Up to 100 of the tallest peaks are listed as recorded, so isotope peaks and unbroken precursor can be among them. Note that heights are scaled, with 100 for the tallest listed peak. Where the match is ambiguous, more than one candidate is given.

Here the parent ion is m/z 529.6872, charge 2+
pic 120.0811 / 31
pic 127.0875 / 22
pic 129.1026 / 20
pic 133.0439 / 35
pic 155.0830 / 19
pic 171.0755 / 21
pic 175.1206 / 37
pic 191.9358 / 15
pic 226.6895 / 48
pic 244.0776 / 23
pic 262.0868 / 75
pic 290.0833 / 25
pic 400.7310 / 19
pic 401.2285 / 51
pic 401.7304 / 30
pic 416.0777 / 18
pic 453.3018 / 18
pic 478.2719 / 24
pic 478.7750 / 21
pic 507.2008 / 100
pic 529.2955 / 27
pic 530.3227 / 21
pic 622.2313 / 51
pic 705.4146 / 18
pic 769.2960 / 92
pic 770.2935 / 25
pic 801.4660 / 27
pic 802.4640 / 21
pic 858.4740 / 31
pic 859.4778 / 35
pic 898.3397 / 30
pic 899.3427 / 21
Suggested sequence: C[Carbamidomethyl]EFDGC[Carbamidomethyl]DR (prob. 99%)
Molecular formula: C40H59N13O17S2 | Theoretical neutral mass: 1057.3593 Da | Mass error: +0.5 ppm | Matched intensity: 50% | Bond coverage: 5 of 7 | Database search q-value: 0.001 | Protein match: Zinc finger protein ZIC 5 (ZIC5, Q96T25) | Location: 499-506 | Order taken from the database: G5-D7
Ion assignments: 507.2008 [y4], 769.2960 [y6], 262.0868 [a2], 622.2313 [y5], 175.1206 [y1], 133.0439 [a1], 120.0811 [Imm-F], 898.3397 [y7], 290.0833 [b2], 770.2935 [y6 isotope], 899.3427 [y7 isotope]

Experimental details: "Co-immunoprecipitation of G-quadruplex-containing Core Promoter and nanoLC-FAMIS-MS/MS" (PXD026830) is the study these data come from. The analysed material came from Homo sapiens. Recorded for this sample: strain: HEK293T; material: nuclear extract; extract: pull-down with biotinylated G4-containing core promoter DNA; treatment: vehicle (DMSO). Proteolysis: trypsin. Mass spectrometer: Orbitrap Exploris 480. Fragmentation method: HCD.